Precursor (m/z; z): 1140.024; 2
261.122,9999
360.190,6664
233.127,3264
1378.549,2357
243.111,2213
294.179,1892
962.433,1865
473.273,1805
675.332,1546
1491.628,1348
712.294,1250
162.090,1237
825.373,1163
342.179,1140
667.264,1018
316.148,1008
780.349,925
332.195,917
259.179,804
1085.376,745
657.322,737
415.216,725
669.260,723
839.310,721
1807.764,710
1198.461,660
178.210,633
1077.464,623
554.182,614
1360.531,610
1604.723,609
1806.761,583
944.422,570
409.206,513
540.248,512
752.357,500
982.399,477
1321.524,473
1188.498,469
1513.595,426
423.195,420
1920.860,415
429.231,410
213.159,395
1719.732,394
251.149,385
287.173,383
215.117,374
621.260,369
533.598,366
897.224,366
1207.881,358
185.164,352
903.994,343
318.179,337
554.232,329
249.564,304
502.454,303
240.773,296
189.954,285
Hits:
1. (+42.01)-FAVLSDILGDEDHLGDMDFK 90%
Modifications: acetylation on the N-terminus; Elemental formula: C101H151N23O35S; Calculated monoisotopic mass: 2278.0464 Da; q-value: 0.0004; Source protein: Polyribonucleotide nucleotidyltransferase (pnp, A5FJZ1); Species: Flavobacterium johnsoniae; Precursor neutral mass: 2278.033 Da
What each peak is:
- 162.09: a1
- 185.16: VL-28 internal
- 213.16: VL internal
- 233.13: a2
- 243.11: b2-18
- 251.15: HL internal
- 261.12: b2
- 294.18: y2
- 316.15: LSD internal
- 332.20: a3
- 342.18: b3-18
- 360.19: b3
- 409.21: y3
- 415.22: VLSD internal
- 423.20: DHLG internal
- 429.23: LSDI internal
- 473.27: b4
- 540.25: y4
- 657.32: b6-18
- 675.33: b6
- 712.29: y6
- 825.37: y7
- 944.42: y8-18
- 962.43: y8
- 1077.46: y9
- 1188.50: y10-18
- 1321.52: y11
- 1360.53: y12-18
- 1378.55: y12
- 1491.63: y13
- 1604.72: y14
- 1719.73: y15
- 1806.76: y16
- 1807.76: y16 M+1

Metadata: The sample comes from Flavobacterium johnsoniae UW101. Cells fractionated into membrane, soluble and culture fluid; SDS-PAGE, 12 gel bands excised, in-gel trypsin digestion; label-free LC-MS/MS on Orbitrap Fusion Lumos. Sample details: strain: UW101; material: soluble fraction; extract: SDS-PAGE gel bands, trypsin digest. The peptides result from digestion with trypsin. MS/MS acquired on Orbitrap Fusion Lumos.